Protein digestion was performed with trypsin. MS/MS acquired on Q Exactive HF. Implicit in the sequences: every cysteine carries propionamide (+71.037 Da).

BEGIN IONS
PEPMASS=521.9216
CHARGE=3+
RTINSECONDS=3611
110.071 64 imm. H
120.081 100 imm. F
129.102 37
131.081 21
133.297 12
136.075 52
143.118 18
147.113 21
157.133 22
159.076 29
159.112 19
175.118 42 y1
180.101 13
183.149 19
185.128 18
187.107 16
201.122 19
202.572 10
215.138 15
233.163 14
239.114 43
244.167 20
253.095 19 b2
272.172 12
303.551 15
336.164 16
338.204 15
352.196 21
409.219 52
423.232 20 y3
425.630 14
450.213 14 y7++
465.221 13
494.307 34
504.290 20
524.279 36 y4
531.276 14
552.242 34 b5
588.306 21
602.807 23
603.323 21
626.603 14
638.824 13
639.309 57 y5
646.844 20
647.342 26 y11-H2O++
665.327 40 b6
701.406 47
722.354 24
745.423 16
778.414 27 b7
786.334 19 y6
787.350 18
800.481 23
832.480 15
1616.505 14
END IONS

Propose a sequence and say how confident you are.
N(+0.98)HEGLLLM(+15.99)DTTFR
Est. probability: 0.98

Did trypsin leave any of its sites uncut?
Missed cleavages: none.

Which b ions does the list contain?
b2, b5, b6 and b7.

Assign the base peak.
m/z 120.081 is labelled imm. F, which refers to the immonium ion of phenylalanine.